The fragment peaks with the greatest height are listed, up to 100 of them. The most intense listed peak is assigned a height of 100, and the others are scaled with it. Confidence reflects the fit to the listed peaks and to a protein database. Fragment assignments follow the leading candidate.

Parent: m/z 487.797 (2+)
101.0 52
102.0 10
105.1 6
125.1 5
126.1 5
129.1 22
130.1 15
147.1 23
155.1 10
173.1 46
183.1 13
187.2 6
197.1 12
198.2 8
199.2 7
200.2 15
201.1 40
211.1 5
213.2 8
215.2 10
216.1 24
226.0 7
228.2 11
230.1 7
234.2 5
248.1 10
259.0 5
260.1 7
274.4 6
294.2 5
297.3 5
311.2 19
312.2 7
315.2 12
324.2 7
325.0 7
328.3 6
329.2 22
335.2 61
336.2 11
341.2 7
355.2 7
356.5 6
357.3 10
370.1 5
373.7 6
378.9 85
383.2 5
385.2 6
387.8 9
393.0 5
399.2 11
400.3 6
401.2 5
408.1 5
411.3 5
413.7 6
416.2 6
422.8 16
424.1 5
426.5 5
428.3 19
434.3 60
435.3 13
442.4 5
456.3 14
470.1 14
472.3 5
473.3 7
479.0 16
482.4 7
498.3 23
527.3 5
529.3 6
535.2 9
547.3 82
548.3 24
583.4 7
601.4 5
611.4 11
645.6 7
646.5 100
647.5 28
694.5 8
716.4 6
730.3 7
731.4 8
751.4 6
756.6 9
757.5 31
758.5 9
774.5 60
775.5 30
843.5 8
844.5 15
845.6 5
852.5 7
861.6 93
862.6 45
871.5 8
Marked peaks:
| m/z | ion |
|---|---|
| 147.1 | y1 +K |
| 248.1 | y2 +T |
| 335.2 | y3 +S |
| 434.3 | y4 +V |
| 547.3 | y5 +I |
| 646.5 | y6 +V |
| 774.5 | y7 +Q |
| 387.8 | y7(2+) |
| 861.6 | y8 +S |
| 201.1 | b2 +LS |
| 329.2 | b3 +Q |
| 428.3 | b4 +V |
| 129.1 | y1-H2O |
| 230.1 | y2-H2O |
| 416.2 | y4-H2O |
| 529.3 | y5-H2O |
| 843.5 | y8-H2O |
| 844.5 | y8-NH3 |
| 183.1 | b2-H2O |
| 311.2 | b3-H2O |
| 411.3 | b4-NH3 |
| 173.1 | a2 |
| 479.0 | precursor-H2O(2+) |
| 435.3 | y4 13C |
| 548.3 | y5 13C |
| 647.5 | y6 13C |
| 775.5 | y7 13C |
| 845.6 | y8-NH3 13C |
| 862.6 | y8 13C |
Ranked matches: {"LSQVIVSTK": "almost certain"}
Mods: none | Molecular formula: C43H79N11O14 | Theoretical neutral mass: 973.5808 Da | Share of listed intensity explained: 55% | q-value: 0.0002 | From protein: Amino acid adenylation domain protein (Ccel_0979, B8I981) | Location: 35-43 | Precursor neutral mass: 973.579 Da | Order taken from the database: none

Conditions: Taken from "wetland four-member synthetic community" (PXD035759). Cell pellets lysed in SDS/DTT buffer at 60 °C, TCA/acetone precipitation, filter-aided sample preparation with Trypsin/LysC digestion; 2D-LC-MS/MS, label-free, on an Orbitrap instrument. Recorded for this sample: organism: Ruminiclostridium cellulolyticum + Desulfovibrio vulgaris + Methanospirillum hungatei + Methanosaeta concilii; strain: H10 + Hildenborough + JF-1 + GP6; material: cells (quad-culture cell pellet); medium: modified VM medium with 10 g/L cellulose. Protein cleavage by trypsin. MS/MS on LTQ Orbitrap Elite, fragmentation by HCD. MS2 resolution: low (0.5 m/z tolerance).